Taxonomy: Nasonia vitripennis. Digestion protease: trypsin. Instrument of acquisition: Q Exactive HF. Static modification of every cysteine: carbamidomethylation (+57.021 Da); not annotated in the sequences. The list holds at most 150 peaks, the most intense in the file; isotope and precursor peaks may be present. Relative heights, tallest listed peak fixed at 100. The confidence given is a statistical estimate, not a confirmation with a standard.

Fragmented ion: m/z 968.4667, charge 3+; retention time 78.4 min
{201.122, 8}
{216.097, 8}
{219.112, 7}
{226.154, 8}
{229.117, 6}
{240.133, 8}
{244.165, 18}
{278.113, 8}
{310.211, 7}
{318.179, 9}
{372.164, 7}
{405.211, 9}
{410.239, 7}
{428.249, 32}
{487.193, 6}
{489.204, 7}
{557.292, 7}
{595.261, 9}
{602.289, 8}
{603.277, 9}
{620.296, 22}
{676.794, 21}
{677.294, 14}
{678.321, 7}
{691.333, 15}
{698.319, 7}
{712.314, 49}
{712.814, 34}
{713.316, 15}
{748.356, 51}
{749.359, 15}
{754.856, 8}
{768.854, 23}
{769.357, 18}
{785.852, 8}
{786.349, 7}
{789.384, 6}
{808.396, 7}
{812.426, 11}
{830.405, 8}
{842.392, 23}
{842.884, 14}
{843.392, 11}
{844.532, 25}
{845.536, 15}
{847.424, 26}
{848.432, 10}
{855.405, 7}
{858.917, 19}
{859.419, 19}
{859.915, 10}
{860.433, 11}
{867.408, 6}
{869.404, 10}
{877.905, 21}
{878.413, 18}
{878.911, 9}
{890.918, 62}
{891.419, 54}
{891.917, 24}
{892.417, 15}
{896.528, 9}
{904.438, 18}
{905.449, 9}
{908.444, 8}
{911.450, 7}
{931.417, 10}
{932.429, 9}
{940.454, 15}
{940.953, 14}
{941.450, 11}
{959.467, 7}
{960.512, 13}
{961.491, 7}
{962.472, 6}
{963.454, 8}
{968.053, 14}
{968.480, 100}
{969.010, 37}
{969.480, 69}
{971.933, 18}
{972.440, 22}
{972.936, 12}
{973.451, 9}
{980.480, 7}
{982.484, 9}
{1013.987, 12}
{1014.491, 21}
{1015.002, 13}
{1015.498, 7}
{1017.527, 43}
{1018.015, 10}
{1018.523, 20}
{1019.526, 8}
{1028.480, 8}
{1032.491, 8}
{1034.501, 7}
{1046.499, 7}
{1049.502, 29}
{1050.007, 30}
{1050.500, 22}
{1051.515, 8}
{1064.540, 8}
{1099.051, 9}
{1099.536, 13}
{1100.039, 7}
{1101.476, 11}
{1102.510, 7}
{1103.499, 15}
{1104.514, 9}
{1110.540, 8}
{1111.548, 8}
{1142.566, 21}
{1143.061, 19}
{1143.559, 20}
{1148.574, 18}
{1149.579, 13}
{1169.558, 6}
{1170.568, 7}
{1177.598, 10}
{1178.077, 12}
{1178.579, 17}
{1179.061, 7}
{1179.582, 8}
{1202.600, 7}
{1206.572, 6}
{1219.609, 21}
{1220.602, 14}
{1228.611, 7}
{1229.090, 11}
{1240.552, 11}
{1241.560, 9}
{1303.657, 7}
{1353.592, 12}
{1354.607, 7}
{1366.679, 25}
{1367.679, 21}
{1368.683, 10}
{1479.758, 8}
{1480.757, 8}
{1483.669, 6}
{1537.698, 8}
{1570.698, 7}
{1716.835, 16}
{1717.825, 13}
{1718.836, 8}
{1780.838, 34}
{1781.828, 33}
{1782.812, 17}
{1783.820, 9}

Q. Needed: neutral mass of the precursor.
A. (m/z − 1.00728) × 3 = 2902.378 Da.

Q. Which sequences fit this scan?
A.
- IGYNTASVAFVPISGWHGDNM[+15.9949]LEPSPK [0.90]

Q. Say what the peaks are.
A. 244.165 y2, 428.249 y4, 557.292 y5, 1046.499 y9, 1103.499 y10, 1240.552 y11, 1483.669 y13, 1570.698 y14, 785.852 y14^2, 842.392 y15^2, 1780.838 y16, 890.918 y16^2, 940.454 y17^2, 1013.987 y18^2, 1049.502 y19^2, 1099.051 y20^2, 1142.566 y21^2, 1178.077 y22^2, 1228.611 y23^2, 620.296 b6, 226.154 y2-H2O, 410.239 y4-H2O, 982.484 y9-CH4SO, 1028.480 y9-H2O, 1716.835 y16-CH4SO, 858.917 y16-CH4SO^2, 1169.558 y22-NH3^2, 1219.609 y23-H2O^2, 602.289 b6-H2O, 603.277 b6-NH3, 789.384 b8-NH3, 1202.600 b12-H2O, 962.472 p-H2O^3, 310.211 internal VPI, 318.179 internal VAF, 405.211 internal SVAF, 786.349 y14^2 13C, 859.419 y16-CH4SO^2 13C, 859.915 y16-CH4SO^2 13C2, 891.419 y16^2 13C, 891.917 y16^2 13C2, 892.417 y16^2 13C3, 940.953 y17^2 13C, 941.450 y17^2 13C2, 1014.491 y18^2 13C, 1050.007 y19^2 13C, 1050.500 y19^2 13C2, 1143.061 y21^2 13C, 1143.559 y21^2 13C2, 1178.579 y22^2 13C, 1241.560 y11 13C, 1717.825 y16-CH4SO 13C, 1718.836 y16-CH4SO 13C2, 1781.828 y16 13C

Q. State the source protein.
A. Elongation factor 1-alpha (100114989, A0A7M7G2S6), residues 181 to 207.

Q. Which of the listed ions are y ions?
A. y2, y4, y5, y9, y10, y11, y13, y14, y15, y16, y17, y18, y19, y20, y21, y22 and y23.